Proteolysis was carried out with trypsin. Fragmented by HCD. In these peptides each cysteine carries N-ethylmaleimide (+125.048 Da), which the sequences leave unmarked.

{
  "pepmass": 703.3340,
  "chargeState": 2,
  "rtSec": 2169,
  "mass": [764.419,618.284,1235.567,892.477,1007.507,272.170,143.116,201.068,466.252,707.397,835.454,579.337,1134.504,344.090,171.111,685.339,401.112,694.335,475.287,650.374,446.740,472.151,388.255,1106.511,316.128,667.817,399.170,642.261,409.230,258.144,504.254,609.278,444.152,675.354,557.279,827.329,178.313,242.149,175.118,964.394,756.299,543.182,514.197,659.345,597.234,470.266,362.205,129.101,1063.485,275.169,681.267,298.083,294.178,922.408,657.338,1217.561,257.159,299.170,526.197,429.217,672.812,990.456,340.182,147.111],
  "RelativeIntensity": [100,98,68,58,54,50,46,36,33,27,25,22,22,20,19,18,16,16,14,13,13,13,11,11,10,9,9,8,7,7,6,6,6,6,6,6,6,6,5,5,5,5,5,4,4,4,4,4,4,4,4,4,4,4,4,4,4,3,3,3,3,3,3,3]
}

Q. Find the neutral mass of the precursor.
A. Neutral mass = 2 × (m/z − 1.00728) = 1404.653 Da.

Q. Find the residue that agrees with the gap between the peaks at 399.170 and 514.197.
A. gap=115.027; residue=aspartate (D); residue mass=115.027

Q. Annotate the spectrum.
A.
175.118 y1
272.170 y2
409.230 y3
466.252 y4
579.337 y5
650.374 y6
707.397 y7
764.419 y8
835.454 y9
892.477 y10
446.740 y10 2+
1007.507 y11
504.254 y11 2+
1235.567 y12
618.284 y12 2+
667.817 y13 2+
171.111 b2
399.170 b3
514.197 b4
642.261 b6
756.299 b8
827.329 b9
1134.504 b12
1217.561 y12-H2O
609.278 y12-H2O 2+
681.267 b7-H2O
922.408 b10-H2O
143.116 a2
1106.511 a12
694.335 prec-H2O 2+
242.149 GAL internal
299.170 GGAL internal
344.090 CD internal
401.112 CDG internal
472.151 CDGA internal

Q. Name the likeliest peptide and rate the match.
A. AVCDGAGGALGHPR
Confidence: confident, 99%

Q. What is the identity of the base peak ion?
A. Peak at m/z 764.419, assigned y8: the last 8 residues (GGALGHPR), charge 1+.

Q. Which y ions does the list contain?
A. y1, y2, y3, y4, y5, y6, y7, y8, y9, y10, y11, y12 and y13.

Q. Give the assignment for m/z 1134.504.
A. The peak at m/z 1134.504 is assigned to b12, which represents the first 12 residues (AVCDGAGGALGH), charge 1+.